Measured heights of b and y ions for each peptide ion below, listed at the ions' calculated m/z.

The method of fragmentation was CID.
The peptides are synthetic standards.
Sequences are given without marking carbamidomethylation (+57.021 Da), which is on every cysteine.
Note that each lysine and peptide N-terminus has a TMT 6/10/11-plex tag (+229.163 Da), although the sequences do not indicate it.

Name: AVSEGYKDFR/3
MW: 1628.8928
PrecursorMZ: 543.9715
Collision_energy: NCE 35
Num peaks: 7
175.119 10 y1
322.187 500 y2
507.782 60 y6^2+
597.350 20 b7^2+
616.350 40 b4
654.864 999 b8^2+
728.398 20 b9^2+

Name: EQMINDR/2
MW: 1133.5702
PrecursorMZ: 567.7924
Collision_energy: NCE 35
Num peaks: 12
175.119 290 y1
290.146 30 y2
359.213 200 b1
404.189 40 y3
487.271 240 b2
517.273 70 y4
618.312 450 b3
648.313 100 y5
731.396 410 b4
776.372 230 y6
845.439 190 b5
960.466 999 b6

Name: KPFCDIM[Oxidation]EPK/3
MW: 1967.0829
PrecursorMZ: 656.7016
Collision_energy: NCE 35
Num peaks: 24
294.218 60 b1^2+
301.689 10 y3^2+
375.207 10 y4^2+
376.276 70 y1
416.278 30 b3^2+
473.328 659 y2
496.294 60 b4^2+
553.807 999 b5^2+
569.278 10 y7^2+
587.428 190 b1
602.371 160 y3
610.349 509 b6^2+
642.812 20 y8^2+
684.481 210 b2
691.338 70 y9^2+
748.388 490 b8^2+
749.406 200 y4
796.914 10 b9^2+
831.549 20 b3
862.491 220 y5
977.518 20 y6
1106.607 20 b5
1219.691 30 b6
1381.669 20 y9

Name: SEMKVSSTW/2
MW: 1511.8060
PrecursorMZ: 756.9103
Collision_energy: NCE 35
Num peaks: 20
306.145 40 y2
317.202 90 b1
446.245 260 b2
467.775 420 b4^2+
517.309 609 b5^2+
534.292 10 y7^2+
560.825 699 b6^2+
577.285 100 b3
579.277 30 y5
598.813 70 y8^2+
604.341 819 b7^2+
654.865 999 b8^2+
934.543 120 b4
936.535 150 y6
1033.612 120 b5
1067.576 320 y7
1120.644 40 b6
1196.618 80 y8
1207.676 50 b7
1308.723 10 b8

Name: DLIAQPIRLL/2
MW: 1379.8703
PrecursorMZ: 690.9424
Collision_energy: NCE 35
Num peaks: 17
245.186 10 y2
345.197 420 b1
401.287 50 y3
458.281 330 b2
514.371 10 y4
568.853 999 b8^2+
571.365 450 b3
611.424 549 y5
625.395 270 b9^2+
642.402 300 b4
739.482 120 y6
770.461 799 b5
810.520 500 y7
867.514 20 b6
923.604 320 y8
980.598 110 b7
1036.688 420 y9

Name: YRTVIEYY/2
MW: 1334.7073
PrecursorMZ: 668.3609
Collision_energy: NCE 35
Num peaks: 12
345.145 80 y2
375.229 60 b4^2+
431.771 70 b5^2+
496.292 789 b6^2+
549.335 60 b2
577.824 999 b7^2+
587.271 539 y4
650.382 210 b3
749.451 40 b4
862.535 80 b5
991.577 200 b6
1154.641 50 b7

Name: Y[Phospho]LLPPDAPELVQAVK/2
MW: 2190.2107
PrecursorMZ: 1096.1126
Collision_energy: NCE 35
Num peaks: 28
376.276 60 y1
473.200 150 b1
475.344 30 y2
546.381 30 y3
586.284 240 b2
674.440 60 y4
698.406 30 y11^2+
699.368 839 b3
746.932 40 y12^2+
773.508 40 y5
796.421 40 b4
886.592 50 y6
1008.500 589 b6
1015.635 30 y7
1079.538 90 b7
1112.688 160 y8
1183.725 629 y9
1298.752 50 y10
1305.633 20 b9
1395.804 80 y11
1418.717 20 b10
1492.857 999 y12
1517.785 30 b11
1605.941 50 y13
1645.844 30 b12
1716.881 20 b13
1719.025 30 y14
1815.949 50 b14

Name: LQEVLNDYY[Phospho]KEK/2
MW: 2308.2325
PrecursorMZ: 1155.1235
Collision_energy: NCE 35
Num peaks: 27
343.254 50 b1
376.276 160 y1
471.313 130 b2
505.318 70 y2
600.355 410 b3
699.424 360 b4
749.373 10 y7^2+
805.915 10 y8^2+
812.508 320 b5
855.449 50 y9^2+
862.576 170 y3
902.968 30 b10^2+
919.971 40 y10^2+
926.551 390 b6
967.489 160 b11^2+
984.000 30 y11^2+
1041.578 999 b7
1204.641 120 b8
1268.669 669 y5
1383.696 140 y6
1447.671 70 b9
1497.739 230 y7
1610.823 150 y8
1709.892 70 y9
1804.929 30 b10
1838.934 30 y10
1933.971 70 b11